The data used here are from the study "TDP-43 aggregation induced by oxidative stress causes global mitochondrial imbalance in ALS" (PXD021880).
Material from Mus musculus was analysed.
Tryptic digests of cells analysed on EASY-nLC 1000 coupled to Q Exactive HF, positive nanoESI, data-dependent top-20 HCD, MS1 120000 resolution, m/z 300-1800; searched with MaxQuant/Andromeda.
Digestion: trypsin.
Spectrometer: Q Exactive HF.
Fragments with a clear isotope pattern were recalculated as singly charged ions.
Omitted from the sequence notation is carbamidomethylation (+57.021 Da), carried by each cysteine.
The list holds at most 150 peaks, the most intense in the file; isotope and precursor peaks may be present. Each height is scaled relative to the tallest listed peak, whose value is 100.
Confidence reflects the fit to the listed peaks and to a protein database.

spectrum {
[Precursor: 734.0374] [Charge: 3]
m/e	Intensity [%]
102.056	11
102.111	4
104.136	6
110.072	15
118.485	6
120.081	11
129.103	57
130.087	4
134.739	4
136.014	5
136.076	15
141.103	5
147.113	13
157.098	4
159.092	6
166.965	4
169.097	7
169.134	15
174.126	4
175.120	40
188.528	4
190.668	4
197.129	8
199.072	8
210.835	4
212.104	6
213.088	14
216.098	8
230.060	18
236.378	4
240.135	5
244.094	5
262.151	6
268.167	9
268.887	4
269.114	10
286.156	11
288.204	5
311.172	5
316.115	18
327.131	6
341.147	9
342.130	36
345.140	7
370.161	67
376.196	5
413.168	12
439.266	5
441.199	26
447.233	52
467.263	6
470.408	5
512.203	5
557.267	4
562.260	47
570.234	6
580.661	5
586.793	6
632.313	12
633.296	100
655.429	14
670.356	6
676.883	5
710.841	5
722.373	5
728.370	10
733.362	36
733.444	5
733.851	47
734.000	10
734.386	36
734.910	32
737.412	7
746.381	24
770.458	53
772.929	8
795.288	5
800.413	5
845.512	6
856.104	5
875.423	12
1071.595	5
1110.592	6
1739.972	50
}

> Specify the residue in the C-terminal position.
It is arginine (R).

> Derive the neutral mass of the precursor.
The calculation (m/z − 1.00728) × 3 returns 2199.090 Da.

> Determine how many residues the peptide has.
19 residues in total.

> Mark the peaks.
175.120 [y1 +R]; 262.151 [y2 +S]; 376.196 [y3 +N]; 447.233 [y4 +A]; 562.260 [y5 +N[+0.9840]]; 633.296 [y6 +A]; 746.381 [y7 +I]; 875.423 [y8 +E]; 129.103 [b2(2+) +KK]; 655.429 [b5 +VWL]; 770.458 [b6 +D]; 1110.592 [b9 +PNE]; 728.370 [precursor-NH3(3+)]; 212.104 [int. PN]; 213.088 [int. DP]; 216.098 [int. TN]; 244.094 [int. NE]; 286.156 [int. VW]; 327.131 [int. DPN]; 341.147 [int. PNE]; 345.140 [int. NET]; 102.056 [imm(E)]; 159.092 [imm(W)]

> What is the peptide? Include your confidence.
KKVWLDPNETNEIAN[+0.9840]ANSR
P(correct): 0.99

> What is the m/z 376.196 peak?
m/z 376.196 is assigned as y3, that is, the last 3 residues (NSR), charge 1+.

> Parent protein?
Large ribosomal subunit protein eL19 (Rpl19, P84099), residues 20 to 38.